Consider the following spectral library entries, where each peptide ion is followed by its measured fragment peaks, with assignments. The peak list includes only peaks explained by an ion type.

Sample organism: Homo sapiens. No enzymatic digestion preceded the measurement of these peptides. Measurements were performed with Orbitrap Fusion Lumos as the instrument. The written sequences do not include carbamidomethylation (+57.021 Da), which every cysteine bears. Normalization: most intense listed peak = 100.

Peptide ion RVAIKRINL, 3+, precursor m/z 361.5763
112.087 10 R-NH3 immonium
120.080 8 b2-NH3²⁺
132.102 15 y1
228.181 7 a2
229.118 5 y2-NH3
239.150 3 b2-NH3
256.176 23 b2
299.218 23 a3
327.213 100 b3
353.745 9 b6-H2O²⁺
354.237 13 b6-NH3²⁺
412.302 23 a4
419.293 14 b7²⁺
440.297 19 b4
467.799 15 b8-NH3²⁺
515.329 24 y4
568.394 6 b5
626.398 8 y5-NH3
643.422 51 y5
724.491 83 b6
756.509 8 y6
1082.712 35 p
Estimated confidence: 0.99